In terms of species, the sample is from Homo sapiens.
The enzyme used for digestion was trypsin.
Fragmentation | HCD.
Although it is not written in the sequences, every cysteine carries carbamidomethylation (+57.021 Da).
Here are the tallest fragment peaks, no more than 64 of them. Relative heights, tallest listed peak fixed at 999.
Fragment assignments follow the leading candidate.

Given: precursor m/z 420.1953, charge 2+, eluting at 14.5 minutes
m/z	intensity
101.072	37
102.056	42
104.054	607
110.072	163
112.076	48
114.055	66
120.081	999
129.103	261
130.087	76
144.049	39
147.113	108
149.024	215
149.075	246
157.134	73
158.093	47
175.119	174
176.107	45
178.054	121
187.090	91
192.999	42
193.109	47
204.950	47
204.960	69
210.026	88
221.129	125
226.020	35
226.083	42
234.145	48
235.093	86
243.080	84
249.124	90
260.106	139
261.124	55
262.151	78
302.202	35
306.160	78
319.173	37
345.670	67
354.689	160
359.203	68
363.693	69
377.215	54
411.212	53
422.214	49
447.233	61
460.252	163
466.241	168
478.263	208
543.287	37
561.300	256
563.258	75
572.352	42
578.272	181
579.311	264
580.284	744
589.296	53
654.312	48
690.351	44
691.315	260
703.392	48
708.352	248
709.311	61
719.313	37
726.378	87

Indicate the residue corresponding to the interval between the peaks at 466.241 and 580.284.
The difference is 114.043, which corresponds to asparagine (N), residue mass 114.043.

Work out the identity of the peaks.
175.119 = y1 +R, 262.151 = y2 +S, 466.241 = y4 +GF, 580.284 = y5 +N, 260.106 = b2 +MQ, 158.093 = y1-NH3, 563.258 = y5-NH3, 691.315 = y6-NH3, 345.670 = y6-H2O^2, 243.080 = b2-NH3, 101.072 = Imm-Q, 104.054 = Imm-M, 120.081 = Imm-F

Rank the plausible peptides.
- MQNGFSR - almost certain
Likely co-fragmented peptide: MMMQSGR (2+, m/z 420.68): 319.173 = y3, 447.233 = y4, 578.272 = y5, 709.311 = y6